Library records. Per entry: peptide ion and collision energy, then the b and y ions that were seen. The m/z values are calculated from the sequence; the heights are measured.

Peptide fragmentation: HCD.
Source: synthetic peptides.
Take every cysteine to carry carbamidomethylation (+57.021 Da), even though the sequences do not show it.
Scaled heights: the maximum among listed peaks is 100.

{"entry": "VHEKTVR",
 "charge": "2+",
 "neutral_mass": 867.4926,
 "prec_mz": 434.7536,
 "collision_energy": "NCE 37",
 "mass": [175.119, 237.135, 366.177, 375.235, 385.219, 503.330, 632.373],
 "intensity": [45, 41, 8, 7, 71, 50, 100],
 "label": ["y1", "b2", "b3", "y3", "y6++", "y4", "y5"]}

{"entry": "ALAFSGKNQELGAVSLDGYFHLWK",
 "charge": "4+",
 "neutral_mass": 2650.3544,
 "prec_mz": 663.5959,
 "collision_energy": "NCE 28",
 "mass": [147.113, 185.128, 256.166, 333.192, 365.705, 403.234, 446.276, 459.246, 475.748, 479.250, 490.266, 523.767, 533.261, 535.952, 580.309, 583.335, 589.803, 608.820, 633.319, 675.382, 682.854, 702.365, 718.372, 721.372, 730.404, 746.883, 750.383, 789.425, 799.406, 803.425, 823.085, 867.946, 893.467, 917.484, 950.488, 961.486, 988.997, 1046.526, 1065.515, 1103.550, 1125.071, 1178.599, 1265.631, 1364.700, 1492.758],
 "intensity": [11, 100, 44, 18, 1, 6, 10, 4, 13, 2, 2, 11, 9, 1, 2, 10, 8, 3, 27, 1, 19, 2, 9, 12, 9, 40, 28, 2, 27, 20, 46, 4, 3, 3, 18, 1, 3, 9, 28, 7, 2, 9, 23, 4, 2],
 "label": ["y1", "b2", "b3", "y2", "y5++", "b4", "y3", "b9++", "y7++", "y12+++", "b5", "b10++", "y8++", "y14+++", "b11++", "y4", "y9++", "b12++", "y10++", "b7", "y11++", "y18+++", "y12++", "y19+++", "y5", "y13++", "y20+++", "b8", "y21+++", "y14++", "y22+++", "y15++", "y6", "b9", "y7", "b19++", "y17++", "b10", "y8", "b21++", "y20++", "y9", "y10", "y11", "y13"]}

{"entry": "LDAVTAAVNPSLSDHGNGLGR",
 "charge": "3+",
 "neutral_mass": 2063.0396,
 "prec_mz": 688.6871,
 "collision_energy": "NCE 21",
 "mass": [175.119, 229.118, 300.155, 399.224, 500.271, 571.309, 605.302, 642.346, 662.324, 711.858, 741.414, 747.376, 782.895, 833.419, 882.953, 912.428, 918.472, 975.985],
 "intensity": [1, 7, 19, 13, 5, 8, 8, 3, 14, 24, 2, 31, 35, 100, 11, 2, 9, 2],
 "label": ["y1", "b2", "b3", "b4", "b5", "b6", "y12++", "b7", "y13++", "y14++", "b8", "y15++", "y16++", "y17++", "y18++", "y9", "y19++", "y20++"]}

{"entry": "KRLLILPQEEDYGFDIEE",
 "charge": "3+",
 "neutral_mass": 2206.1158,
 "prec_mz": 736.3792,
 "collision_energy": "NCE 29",
 "mass": [148.060, 277.103, 285.203, 312.731, 369.273, 390.187, 398.287, 417.800, 481.829, 505.214, 511.371, 546.350, 610.872, 624.456, 668.385, 737.540, 749.917, 778.428, 834.592, 851.962, 909.475, 962.651, 966.017, 1030.539, 1040.018, 1091.693, 1220.736, 1335.763],
 "intensity": [74, 23, 1, 4, 5, 3, 1, 1, 2, 1, 3, 2, 3, 15, 12, 28, 12, 23, 1, 14, 100, 1, 30, 17, 1, 2, 2, 1],
 "label": ["y1", "y2", "b2", "b5++", "b6++", "y3", "b3", "b7++", "b8++", "y4", "b4", "b9++", "b10++", "b5", "b11++", "b6", "b12++", "b13++", "b7", "b14++", "b15++", "b8", "b16++", "b17++", "y17++", "b9", "b10", "b11"]}

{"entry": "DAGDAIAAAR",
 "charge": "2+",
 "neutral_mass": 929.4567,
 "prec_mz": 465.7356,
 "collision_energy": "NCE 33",
 "mass": [175.119, 187.071, 244.093, 246.156, 251.161, 286.679, 317.193, 359.120, 388.230, 430.157, 501.314, 543.241, 572.352, 614.278, 687.378, 744.400, 815.437],
 "intensity": [24, 89, 41, 10, 2, 1, 22, 23, 100, 13, 46, 1, 45, 1, 16, 55, 1],
 "label": ["y1", "b2", "b3", "y2", "y5++", "y6++", "y3", "b4", "y4", "b5", "y5", "b6", "y6", "b7", "y7", "y8", "y9"]}